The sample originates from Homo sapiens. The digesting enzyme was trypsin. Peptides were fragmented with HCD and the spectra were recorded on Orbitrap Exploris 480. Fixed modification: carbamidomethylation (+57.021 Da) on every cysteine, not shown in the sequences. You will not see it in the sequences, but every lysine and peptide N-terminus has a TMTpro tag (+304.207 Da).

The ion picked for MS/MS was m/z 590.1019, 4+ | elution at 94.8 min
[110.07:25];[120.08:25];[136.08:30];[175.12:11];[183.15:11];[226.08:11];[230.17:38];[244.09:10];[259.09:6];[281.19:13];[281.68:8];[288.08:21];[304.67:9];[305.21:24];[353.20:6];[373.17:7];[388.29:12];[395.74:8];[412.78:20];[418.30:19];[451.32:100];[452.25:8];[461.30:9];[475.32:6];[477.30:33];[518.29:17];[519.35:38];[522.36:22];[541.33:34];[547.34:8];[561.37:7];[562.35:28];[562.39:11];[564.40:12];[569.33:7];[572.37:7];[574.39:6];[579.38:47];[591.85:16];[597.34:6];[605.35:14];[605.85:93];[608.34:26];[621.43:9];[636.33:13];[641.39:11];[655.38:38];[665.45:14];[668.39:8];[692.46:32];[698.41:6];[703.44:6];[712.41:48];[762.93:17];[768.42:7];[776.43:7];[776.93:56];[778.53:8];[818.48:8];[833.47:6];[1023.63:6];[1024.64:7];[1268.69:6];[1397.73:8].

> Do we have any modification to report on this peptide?
Nope.

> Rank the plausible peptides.
SKEQEVNELLQK
Posterior probability: 99%
Lower-ranked matches: none

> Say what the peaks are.
mz,ion
451.32,y1
579.38,y2
692.46,y3
412.78,b2++
477.30,b3++
541.33,b4++
605.85,b5++
655.38,b6++
712.41,b7++
776.93,b8++
833.47,b9++
561.37,y2-H2O
562.35,y2-NH3
281.68,y2-NH3++
597.34,b5-NH3++
768.42,b8-NH3++
226.08,int. NE-H2O
244.09,int. NE
305.21,tag ion

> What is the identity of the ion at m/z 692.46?
Peak at m/z 692.46, assigned y3: the last 3 residues (LQK), charge 1+.

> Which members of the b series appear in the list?
b2, b3, b4, b5, b6, b7, b8 and b9.

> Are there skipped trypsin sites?
The number of missed sites is 1: after K2.